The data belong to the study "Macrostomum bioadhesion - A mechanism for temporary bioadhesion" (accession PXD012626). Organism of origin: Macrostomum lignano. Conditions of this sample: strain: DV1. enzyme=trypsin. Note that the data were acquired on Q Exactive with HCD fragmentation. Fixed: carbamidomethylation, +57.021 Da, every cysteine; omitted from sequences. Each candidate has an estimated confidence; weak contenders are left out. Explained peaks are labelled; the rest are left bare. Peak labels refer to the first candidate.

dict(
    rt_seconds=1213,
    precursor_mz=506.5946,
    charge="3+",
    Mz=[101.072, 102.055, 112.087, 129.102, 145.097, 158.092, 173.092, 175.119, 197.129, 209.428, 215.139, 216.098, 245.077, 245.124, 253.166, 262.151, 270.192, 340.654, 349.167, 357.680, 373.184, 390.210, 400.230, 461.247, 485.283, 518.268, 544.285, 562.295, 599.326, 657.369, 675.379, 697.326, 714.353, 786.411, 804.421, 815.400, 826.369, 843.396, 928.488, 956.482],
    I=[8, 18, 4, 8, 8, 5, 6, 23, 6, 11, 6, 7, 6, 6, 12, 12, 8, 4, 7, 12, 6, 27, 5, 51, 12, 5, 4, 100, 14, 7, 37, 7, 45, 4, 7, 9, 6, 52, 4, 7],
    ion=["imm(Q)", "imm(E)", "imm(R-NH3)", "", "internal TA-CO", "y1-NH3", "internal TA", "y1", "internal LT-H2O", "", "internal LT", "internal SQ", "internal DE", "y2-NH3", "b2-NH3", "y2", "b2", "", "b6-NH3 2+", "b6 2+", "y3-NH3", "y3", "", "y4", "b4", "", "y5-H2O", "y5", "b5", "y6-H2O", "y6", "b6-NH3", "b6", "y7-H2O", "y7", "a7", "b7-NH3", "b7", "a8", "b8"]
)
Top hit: LRSQNDELTAQSR, probability 99%
Theoretical neutral mass: 1516.7594 Da
Error: +1.7 ppm
Share of listed intensity explained: 94%
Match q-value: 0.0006
From protein: Uncharacterized protein (BOX15_Mlig010720g2, A0A267EM05)
Protein positions: 202-214
Protein's organism: Macrostomum lignano
Observed mass: 1516.762 Da
Order not shown by the fragments: L1-R2, S3-Q4